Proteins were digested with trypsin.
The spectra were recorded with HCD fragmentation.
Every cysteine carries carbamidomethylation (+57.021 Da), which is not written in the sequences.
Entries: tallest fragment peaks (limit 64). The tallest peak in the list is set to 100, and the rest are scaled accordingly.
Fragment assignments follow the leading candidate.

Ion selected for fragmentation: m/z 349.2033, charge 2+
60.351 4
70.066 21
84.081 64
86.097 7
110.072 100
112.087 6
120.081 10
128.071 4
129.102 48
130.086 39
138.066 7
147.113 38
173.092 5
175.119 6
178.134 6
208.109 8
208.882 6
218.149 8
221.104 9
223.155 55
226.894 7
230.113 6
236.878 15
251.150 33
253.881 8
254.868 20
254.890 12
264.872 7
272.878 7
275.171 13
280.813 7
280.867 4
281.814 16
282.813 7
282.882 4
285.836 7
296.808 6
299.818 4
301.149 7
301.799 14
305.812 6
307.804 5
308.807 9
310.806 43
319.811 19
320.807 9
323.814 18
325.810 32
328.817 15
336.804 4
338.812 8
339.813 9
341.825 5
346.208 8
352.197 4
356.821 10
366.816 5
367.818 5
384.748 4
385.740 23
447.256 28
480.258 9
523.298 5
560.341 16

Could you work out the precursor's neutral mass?
696.392 Da; that is (m/z − 1.00728) times 2.

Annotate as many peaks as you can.
84.081 [Imm-K-NH3] | 86.097 [Imm-L/I] | 110.072 [Imm-H] | 129.102 [y_1-H2O] | 130.086 [y_1-NH3] | 147.113 [y_1] | 218.149 [y_2] | 223.155 [a_2] | 230.113 [int TAG] | 251.150 [b_2] | 275.171 [y_3] | 301.149 [int TAGA] | 346.208 [y_4] | 352.197 [b_3] | 447.256 [y_5] | 480.258 [b_5] | 560.341 [y_6]

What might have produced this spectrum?
HITAGAK
Reliability: 0.99

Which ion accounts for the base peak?
The ion at m/z 110.072 is Imm-H, corresponding to the immonium ion of histidine.

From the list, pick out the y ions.
y1, y2, y3, y4, y5 and y6.